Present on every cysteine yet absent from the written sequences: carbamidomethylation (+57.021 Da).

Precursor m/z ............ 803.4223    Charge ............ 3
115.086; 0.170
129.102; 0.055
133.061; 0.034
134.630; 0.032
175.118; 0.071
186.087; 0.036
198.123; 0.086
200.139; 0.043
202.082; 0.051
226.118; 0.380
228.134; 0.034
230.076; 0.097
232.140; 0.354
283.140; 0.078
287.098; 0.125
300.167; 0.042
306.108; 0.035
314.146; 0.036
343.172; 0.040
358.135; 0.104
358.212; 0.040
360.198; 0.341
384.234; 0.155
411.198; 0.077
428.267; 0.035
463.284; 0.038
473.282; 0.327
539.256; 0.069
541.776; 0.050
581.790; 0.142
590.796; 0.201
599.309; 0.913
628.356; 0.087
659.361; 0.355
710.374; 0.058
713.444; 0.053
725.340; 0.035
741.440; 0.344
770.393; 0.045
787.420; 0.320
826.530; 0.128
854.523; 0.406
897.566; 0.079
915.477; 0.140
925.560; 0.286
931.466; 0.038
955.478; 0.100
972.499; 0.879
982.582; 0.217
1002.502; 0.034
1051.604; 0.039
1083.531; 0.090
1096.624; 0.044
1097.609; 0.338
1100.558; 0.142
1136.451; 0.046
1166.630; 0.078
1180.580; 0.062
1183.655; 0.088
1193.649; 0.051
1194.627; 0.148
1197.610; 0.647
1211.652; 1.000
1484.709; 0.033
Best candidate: NLRPFLLAGN(deam)NPQGQQWLQGR
Confidence: outside chance
Lower-ranked matches: NLRPFLLAGNN(deam)PQGQQWLQGR (outside chance); NLRPFLIAGNN(deam)PQGQQWLQGR (outside chance)
Assignments, taking the likeliest candidate:
115.086; 0.170 "unassigned"
129.102; 0.055 "unassigned"
133.061; 0.034 "unassigned"
134.630; 0.032 "unassigned"
175.118; 0.071 "y1"
186.087; 0.036 "QG internal"
198.123; 0.086 "PQ-28 internal"
200.139; 0.043 "a2"
202.082; 0.051 "N(deam)N-28 internal"
226.118; 0.380 "PQ internal"
228.134; 0.034 "b2"
230.076; 0.097 "N(deam)N internal"
232.140; 0.354 "y2"
283.140; 0.078 "PQG internal"
287.098; 0.125 "GN(deam)N internal"
300.167; 0.042 "unassigned"
306.108; 0.035 "unassigned"
314.146; 0.036 "QGQ internal"
343.172; 0.040 "y3-17"
358.135; 0.104 "AGN(deam)N internal"
358.212; 0.040 "PFL internal"
360.198; 0.341 "y3"
384.234; 0.155 "b3"
411.198; 0.077 "PQGQ internal"
428.267; 0.035 "unassigned"
463.284; 0.038 "b8^2"
473.282; 0.327 "y4"
539.256; 0.069 "PQGQQ internal"
541.776; 0.050 "unassigned"
581.790; 0.142 "unassigned"
590.796; 0.201 "y10-17^2"
599.309; 0.913 "y10^2"
628.356; 0.087 "b5"
659.361; 0.355 "y5"
710.374; 0.058 "b13-17^2"
713.444; 0.053 "a6"
725.340; 0.035 "PQGQQW internal"
741.440; 0.344 "b6"
770.393; 0.045 "y6-17"
787.420; 0.320 "y6"
826.530; 0.128 "a7"
854.523; 0.406 "b7"
897.566; 0.079 "a8"
915.477; 0.140 "y7"
925.560; 0.286 "b8"
931.466; 0.038 "unassigned"
955.478; 0.100 "y8-17"
972.499; 0.879 "y8"
982.582; 0.217 "b9"
1002.502; 0.034 "unassigned"
1051.604; 0.039 "unassigned"
1083.531; 0.090 "y9-17"
1096.624; 0.044 "unassigned"
1097.609; 0.338 "b10"
1100.558; 0.142 "y9"
1136.451; 0.046 "unassigned"
1166.630; 0.078 "unassigned"
1180.580; 0.062 "y10-17"
1183.655; 0.088 "a11"
1193.649; 0.051 "b11-18"
1194.627; 0.148 "b11-17"
1197.610; 0.647 "y10"
1211.652; 1.000 "b11"
1484.709; 0.033 "unassigned"

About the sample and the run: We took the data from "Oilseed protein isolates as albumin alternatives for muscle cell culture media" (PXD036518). Recorded for this sample: organism: Brassica napus; material: rapeseed protein isolate; extract: alkaline extraction, acid precipitation, soluble at pH 7.2, ultrafiltration 3 kDa. Enzymatic digestion was performed using trypsin. Peptides were fragmented with HCD and the spectra were recorded on Orbitrap Exploris 480.